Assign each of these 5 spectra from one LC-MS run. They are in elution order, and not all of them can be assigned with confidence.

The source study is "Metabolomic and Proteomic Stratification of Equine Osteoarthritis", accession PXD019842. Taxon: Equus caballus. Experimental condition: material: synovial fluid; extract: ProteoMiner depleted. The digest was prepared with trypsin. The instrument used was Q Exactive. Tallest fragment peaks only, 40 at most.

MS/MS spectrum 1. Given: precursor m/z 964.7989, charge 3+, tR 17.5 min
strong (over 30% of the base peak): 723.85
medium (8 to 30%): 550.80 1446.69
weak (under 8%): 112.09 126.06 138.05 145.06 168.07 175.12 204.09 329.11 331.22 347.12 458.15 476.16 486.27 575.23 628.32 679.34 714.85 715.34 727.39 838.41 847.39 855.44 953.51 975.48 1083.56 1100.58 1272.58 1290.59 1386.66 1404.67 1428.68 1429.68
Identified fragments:
112.09: R-NH3 immonium
550.80: y10²⁺
714.85: b14-H2O²⁺
715.34: b14-NH3²⁺
723.85: b14²⁺
838.41: b9-NH3
855.44: b9
1083.56: y10-NH3
1100.58: y10
1428.68: b14-H2O
1429.68: b14-NH3
1446.69: b14
Peptide candidates:
1. [Acetyl]-AAVSEGAVKSTC[Carbamidomethyl]RSWC[Carbamidomethyl]GHPSSFLLDK, probability 35%

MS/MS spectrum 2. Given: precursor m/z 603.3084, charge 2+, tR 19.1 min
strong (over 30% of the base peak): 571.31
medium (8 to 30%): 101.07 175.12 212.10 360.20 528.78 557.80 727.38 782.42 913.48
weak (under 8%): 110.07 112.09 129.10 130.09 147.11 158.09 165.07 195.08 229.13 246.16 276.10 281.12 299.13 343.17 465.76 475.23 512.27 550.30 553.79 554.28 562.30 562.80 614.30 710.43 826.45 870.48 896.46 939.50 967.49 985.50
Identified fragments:
101.07: Q immonium
112.09: R-NH3 immonium
158.09: y1-NH3
175.12: y1
212.10: b2-CH4SO
229.13: y2-NH3
246.16: y2
276.10: b2
299.13: b3-CH4SO
343.17: y3-NH3
360.20: y3
465.76: y8²⁺
475.23: y4
571.31: p-CH4SO²⁺
614.30: y5-NH3
727.38: y6-NH3
782.42: b7-CH4SO
826.45: y7-NH3
896.46: b8-CH4SO
913.48: y8-NH3
967.49: b9-CH4SO
Peptide candidates:
1. M[Oxidation]QSVLRDNAR, probability 99%
Error: +3.3 ppm
Species: Equus caballus

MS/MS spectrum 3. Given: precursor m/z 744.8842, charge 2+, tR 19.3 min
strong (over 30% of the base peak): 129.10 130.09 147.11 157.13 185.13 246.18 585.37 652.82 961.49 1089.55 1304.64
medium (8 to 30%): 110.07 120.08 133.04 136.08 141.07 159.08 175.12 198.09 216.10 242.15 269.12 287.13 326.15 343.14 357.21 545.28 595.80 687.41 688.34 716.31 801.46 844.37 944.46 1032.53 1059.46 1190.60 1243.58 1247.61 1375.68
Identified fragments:
129.10: y1-H2O
130.09: y1-NH3
133.04: C(cam) immonium
141.07: GT-H2O internal
147.11: y1
157.13: a2
159.08: GT internal
185.13: b2
198.09: GGT-H2O internal
216.10: GGT internal
242.15: b3
246.18: y2
287.13: AGGT internal
357.21: y3-H2O
545.28: y10²⁺
595.80: y11²⁺
652.82: y13²⁺
687.41: y6
688.34: y14²⁺
801.46: y7
944.46: y8-NH3
961.49: y8
1032.53: y9
1089.55: y10
1190.60: y11
1243.58: b13
1247.61: y12
1304.64: y13
1375.68: y14
Peptide candidates:
1. LAGGTGAC[Carbamidomethyl]NGRVEVK, probability 99%
Error: +1.6 ppm
Species: Equus caballus

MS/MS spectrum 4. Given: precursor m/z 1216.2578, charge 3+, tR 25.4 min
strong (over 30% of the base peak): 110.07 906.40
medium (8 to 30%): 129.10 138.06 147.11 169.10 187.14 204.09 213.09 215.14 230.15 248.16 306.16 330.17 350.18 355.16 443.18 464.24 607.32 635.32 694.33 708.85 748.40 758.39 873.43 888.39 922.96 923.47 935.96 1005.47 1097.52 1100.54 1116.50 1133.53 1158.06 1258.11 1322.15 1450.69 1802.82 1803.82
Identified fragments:
110.07: H immonium
129.10: y1-H2O
147.11: y1
169.10: PA internal
187.14: a2
213.09: DP internal
215.14: b2
230.15: y2-H2O
248.16: y2
306.16: PAH internal
330.17: b3
355.16: PAAD internal
443.18: PDTE internal
464.24: y4
607.32: a6
635.32: b6
694.33: y6
748.40: b7
873.43: b16²⁺
888.39: y8-H2O
906.40: y8
922.96: b17²⁺
923.47: b17²⁺ iso1
1005.47: y9
1116.50: y10-NH3
1133.53: y10
1802.82: y17
1803.82: y17 iso1
Peptide candidates:
1. TLDPAHLGQNGVQREEVPAADLSDQVPDTESETK, probability 90%
Error: +3.3 ppm
Species: Equus caballus

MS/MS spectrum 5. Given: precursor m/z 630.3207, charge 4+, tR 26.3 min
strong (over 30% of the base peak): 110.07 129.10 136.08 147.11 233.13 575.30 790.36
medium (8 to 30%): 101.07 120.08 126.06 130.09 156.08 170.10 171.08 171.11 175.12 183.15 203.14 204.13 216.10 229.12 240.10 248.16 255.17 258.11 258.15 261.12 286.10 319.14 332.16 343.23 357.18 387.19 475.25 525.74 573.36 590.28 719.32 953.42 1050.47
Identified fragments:
101.07: Q immonium
129.10: y1-H2O
130.09: y1-NH3
136.08: Y immonium
147.11: y1
229.12: b2
258.15: y2-H2O
332.16: APY internal
357.18: b3
387.19: y3-NH3
475.25: y4
525.74: y9²⁺
590.28: y5
719.32: y6
790.36: y7
953.42: y8
1050.47: y9
Peptide candidates:
1. IDQSVEQLRSQLAPYAEDAQEK, probability 90%
Error: +7.5 ppm
Species: Equus caballus